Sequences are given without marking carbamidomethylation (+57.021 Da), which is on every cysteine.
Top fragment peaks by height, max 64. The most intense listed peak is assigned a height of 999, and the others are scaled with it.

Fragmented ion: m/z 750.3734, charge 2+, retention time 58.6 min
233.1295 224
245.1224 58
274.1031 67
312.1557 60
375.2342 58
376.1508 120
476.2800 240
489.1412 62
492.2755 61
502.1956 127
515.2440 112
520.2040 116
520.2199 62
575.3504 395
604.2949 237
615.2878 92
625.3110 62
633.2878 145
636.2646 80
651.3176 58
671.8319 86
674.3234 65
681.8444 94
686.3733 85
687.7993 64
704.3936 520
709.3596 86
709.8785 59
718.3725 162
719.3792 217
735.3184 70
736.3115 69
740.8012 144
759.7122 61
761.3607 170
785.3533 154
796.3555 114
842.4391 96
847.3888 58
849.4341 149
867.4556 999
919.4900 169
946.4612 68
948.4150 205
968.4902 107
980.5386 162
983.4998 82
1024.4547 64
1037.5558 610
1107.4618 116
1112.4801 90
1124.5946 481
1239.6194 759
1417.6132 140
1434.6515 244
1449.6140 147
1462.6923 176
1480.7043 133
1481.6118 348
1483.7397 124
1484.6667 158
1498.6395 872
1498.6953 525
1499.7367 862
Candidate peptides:
- M[+15.9949]IDSGLYEVTISR, firm, 99%
Mods: oxidation on M1 | Bonds covered: 9 of 12 | Residues whose order the peaks leave open: M1-I2, I11-R13
Fragment annotation: 867.46: y7, 1499.74: precursor, 1239.62: y11, 1037.56: y9, 704.39: y6, 1124.59: y10, 575.35: y5, 476.28: y4, 233.13: a2, 718.37: precursor-CH4SO++, 980.54: y8, 849.43: y7-H2O, 633.29: b6, 502.20: b5-H2O, 376.15: b3, 520.20: b5, 796.36: b7, 615.29: b6-H2O, 686.37: y6-H2O, 1024.45: b9, 312.16: b3-CH4SO, 245.12: y2-NH3, 375.23: y3

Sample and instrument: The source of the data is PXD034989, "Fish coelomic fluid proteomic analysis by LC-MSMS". The sample was digested using trypsin. For these measurements the instrument was timsTOF Pro.